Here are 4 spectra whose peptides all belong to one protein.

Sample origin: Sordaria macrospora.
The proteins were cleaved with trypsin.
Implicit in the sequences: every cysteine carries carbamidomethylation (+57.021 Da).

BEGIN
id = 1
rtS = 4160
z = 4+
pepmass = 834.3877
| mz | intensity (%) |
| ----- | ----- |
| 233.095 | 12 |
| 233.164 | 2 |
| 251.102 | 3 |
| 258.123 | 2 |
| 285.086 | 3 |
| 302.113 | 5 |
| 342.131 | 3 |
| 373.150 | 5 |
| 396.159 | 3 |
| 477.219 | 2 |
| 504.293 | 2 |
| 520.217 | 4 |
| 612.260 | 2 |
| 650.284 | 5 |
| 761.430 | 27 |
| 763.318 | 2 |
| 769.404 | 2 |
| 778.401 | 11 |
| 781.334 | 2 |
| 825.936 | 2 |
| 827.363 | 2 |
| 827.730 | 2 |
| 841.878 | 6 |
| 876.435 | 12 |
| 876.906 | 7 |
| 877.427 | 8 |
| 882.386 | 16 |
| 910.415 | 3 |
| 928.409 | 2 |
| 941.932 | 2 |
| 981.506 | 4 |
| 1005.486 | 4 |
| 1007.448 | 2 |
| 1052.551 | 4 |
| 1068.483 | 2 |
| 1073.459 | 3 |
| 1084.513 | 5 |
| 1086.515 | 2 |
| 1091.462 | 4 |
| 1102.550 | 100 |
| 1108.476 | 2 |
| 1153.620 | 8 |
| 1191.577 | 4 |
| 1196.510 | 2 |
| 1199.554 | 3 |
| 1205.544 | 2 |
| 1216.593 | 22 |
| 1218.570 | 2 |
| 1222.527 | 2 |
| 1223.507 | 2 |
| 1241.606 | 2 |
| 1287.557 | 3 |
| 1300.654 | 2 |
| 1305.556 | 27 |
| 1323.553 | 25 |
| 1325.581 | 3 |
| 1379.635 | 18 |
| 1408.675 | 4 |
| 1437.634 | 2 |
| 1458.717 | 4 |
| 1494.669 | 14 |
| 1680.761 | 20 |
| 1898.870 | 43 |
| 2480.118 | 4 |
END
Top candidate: TMYFTHTPENTIFAWDYNPEDGSLSNKR
Confidence: 99%
Could also be: -
Peak labels:
ion	m/z
y10	1102.55
y16	1898.87
b11-H2O	1305.56
y7	761.43
b11	1323.55
y11	1216.59
y14	1680.76
y12	1379.64
b7	882.39
y13	1494.67
b2	233.10
int(WD)	302.11
int(AWD)	373.15
y9	1005.49
int(FAWD)	520.22
b21++	1287.56
int(PED)	342.13
y11-NH3	1199.55
b3	396.16
b9	1108.48
y21-NH3++	1218.57
b6	781.33
b10	1222.53
y4	504.29
b6-H2O	763.32
int(AW)	258.12

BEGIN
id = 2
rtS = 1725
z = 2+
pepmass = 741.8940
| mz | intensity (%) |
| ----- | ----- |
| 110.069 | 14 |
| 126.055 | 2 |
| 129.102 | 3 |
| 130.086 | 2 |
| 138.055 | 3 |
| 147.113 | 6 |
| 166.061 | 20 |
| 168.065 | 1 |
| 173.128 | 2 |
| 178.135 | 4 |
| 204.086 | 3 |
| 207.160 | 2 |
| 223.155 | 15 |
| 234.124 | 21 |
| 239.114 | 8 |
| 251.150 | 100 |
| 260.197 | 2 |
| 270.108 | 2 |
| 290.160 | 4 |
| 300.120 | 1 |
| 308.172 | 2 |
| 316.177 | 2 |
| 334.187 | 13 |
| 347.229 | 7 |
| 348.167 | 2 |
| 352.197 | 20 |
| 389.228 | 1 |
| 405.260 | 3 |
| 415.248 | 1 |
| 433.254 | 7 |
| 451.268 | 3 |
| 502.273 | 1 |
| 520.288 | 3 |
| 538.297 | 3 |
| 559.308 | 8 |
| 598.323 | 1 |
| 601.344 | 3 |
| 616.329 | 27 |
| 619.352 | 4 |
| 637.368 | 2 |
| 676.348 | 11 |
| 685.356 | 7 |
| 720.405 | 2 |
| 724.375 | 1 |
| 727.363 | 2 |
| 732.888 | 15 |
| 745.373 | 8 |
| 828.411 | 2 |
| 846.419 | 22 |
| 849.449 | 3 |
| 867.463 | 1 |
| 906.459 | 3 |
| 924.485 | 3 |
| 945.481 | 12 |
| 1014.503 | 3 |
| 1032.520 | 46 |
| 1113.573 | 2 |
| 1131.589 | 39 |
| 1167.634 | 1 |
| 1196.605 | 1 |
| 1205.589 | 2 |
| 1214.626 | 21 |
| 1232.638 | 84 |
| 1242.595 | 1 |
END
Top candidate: LHTVSVTEGPDSLK
Confidence: 99%
Could also be: -
Peak labels:
ion	m/z
b2	251.15
y12	1232.64
y10	1032.52
y11	1131.59
y6	616.33
y8	846.42
y12-H2O	1214.63
b3	352.20
a2	223.16
parent-H2O++	732.89
b3-H2O	334.19
y9	945.48
y13-H2O++	676.35
y5	559.31
int(HT)	239.11
y7	745.37
y3	347.23
y13++	685.36
b4-H2O	433.25
y1	147.11
b6-H2O	619.35
b5-H2O	520.29
y1-H2O	129.10
y10-H2O	1014.50
b9-H2O	906.46
b9	924.49
b4	451.27
b8-H2O	849.45
b5	538.30
b6	637.37
y7-H2O	727.36
y11-H2O	1113.57
b7-H2O	720.41
y1-NH3	130.09
int(GPD)	270.11
y2	260.20
b12-H2O	1205.59
y8-H2O	828.41
b8	867.46
y6-H2O	598.32
int(PDS)	300.12

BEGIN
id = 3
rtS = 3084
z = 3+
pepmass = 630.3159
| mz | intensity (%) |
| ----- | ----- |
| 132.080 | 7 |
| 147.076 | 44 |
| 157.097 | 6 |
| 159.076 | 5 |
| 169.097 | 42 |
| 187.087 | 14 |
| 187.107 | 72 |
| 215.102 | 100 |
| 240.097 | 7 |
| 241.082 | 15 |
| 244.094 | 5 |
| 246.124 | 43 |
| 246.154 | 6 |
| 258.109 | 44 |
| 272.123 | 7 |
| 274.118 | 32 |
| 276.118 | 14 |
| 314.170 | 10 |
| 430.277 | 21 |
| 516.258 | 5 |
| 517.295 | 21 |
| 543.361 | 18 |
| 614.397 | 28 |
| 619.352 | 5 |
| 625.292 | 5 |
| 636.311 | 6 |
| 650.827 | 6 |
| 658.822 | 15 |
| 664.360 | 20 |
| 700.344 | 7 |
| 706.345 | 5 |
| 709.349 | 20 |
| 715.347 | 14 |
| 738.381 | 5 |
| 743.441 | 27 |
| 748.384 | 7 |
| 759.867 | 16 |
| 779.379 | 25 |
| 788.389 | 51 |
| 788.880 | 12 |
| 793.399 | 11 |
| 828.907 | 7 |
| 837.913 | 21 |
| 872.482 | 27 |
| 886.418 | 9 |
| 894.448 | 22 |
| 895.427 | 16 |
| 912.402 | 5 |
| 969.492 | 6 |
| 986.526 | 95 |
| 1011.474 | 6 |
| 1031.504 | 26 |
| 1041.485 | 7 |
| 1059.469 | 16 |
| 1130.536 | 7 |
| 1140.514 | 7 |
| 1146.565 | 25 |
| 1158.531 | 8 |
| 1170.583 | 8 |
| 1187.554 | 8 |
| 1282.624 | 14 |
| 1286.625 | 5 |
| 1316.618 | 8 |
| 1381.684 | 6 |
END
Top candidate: VDVGTTGLDHTEFKLEQ
Confidence: 99%
Could also be: -
Peak labels:
ion	m/z
b2	215.10
a2	187.11
y14++	788.39
y1	147.08
y2-H2O	258.11
y8	1031.50
y14-H2O++	779.38
y7	894.45
y15++	837.91
y4	517.30
y5	664.36
y12++	709.35
y16++	895.43
y13++	759.87
y11++	658.82
y2	276.12
y6	793.40
b3	314.17
y16-H2O++	886.42
y11	1316.62
y12-H2O++	700.34
y15-H2O++	828.91
int(DVG)	272.12
int(VG)	157.10
int(GT)	159.08
y8++	516.26
Likely co-fragmented peptide: SWNEEAIALAR, 2+, precursor 630.32. Ions: y2 246.15, b2 274.12, y4 430.28, y5 543.36, y6 614.40, y7 743.44, y8 872.48, y9 986.53

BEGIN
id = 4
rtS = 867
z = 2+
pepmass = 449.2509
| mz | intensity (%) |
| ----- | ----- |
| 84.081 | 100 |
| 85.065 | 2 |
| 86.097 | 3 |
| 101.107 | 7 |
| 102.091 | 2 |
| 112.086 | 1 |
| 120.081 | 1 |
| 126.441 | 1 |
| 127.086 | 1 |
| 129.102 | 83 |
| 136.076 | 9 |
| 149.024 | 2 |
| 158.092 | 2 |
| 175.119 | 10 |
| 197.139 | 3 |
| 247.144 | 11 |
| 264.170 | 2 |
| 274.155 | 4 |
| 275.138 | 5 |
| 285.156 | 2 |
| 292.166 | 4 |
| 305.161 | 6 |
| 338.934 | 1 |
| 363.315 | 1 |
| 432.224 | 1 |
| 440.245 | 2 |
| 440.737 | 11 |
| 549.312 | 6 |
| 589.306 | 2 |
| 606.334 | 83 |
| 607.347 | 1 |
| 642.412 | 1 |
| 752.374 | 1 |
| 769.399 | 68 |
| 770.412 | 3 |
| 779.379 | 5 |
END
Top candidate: KYGGGLFR
Confidence: 98%
Could also be: -
Peak labels:
ion	m/z
imm. K-NH3	84.08
y6	606.33
y7	769.40
parent-NH3++	440.74
y1	175.12
imm. Y	136.08
a1	101.11
y5	549.31
y2-NH3	305.16
b2-NH3	275.14
b2-H2O	274.16
b2	292.17
imm. L/I	86.10
y6-NH3	589.31
parent-H2O++	440.25
a2	264.17
int(GGGL)	285.16
y1-NH3	158.09
imm. F	120.08
y7-NH3	752.37
imm. R-NH3	112.09

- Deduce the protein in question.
  SMP-30/Gluconolactonase/LRE-like region domain-containing protein (SMACR_06488, A0A8S8ZM65).

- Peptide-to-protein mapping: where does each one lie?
  LHTVSVTEGPDSLK (46-59), TMYFTHTPENTIFAWDYNPEDGSLSNKR (175-202), KYGGGLFR (282-289), VDVGTTGLDHTEFKLEQ (290-306).

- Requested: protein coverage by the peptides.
  Covered residues: 67/306 (22%).